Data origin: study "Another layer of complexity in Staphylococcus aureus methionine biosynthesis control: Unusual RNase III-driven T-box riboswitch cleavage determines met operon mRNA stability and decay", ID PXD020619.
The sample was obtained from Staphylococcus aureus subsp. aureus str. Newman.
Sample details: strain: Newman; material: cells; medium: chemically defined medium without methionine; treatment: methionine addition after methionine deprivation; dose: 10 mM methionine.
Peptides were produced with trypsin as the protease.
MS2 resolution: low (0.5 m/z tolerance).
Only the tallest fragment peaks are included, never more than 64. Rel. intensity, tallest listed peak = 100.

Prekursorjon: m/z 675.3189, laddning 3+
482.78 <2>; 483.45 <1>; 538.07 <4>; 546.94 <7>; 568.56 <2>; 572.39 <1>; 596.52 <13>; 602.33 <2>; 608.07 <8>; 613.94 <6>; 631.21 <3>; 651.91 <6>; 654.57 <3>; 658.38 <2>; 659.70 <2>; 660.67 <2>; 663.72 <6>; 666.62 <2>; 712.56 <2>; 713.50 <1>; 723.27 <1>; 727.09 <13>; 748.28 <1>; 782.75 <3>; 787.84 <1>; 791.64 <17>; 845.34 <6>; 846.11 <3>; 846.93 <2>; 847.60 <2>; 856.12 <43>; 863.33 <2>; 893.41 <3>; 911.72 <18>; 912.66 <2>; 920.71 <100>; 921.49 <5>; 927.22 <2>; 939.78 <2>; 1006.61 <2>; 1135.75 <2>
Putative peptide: ALEEENFVQFHTATMEK
ID confidence: confident, 99%
Not ruled out: none
Elemental formula: C89H134N22O30S; Error: -0.4 ppm; Share of listed intensity explained: 69%; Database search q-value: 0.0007; Organism: Staphylococcus aureus; Order not shown by the fragments: A1-L2, N6-F7, Q9-K17
Interpreted peaks:
m/z 920.71: y15++
m/z 856.12: y14++
m/z 911.72: y15-H2O++ or y15-NH3++
m/z 791.64: y13++
m/z 727.09: y12++
m/z 596.52: y10++
m/z 546.94: y9++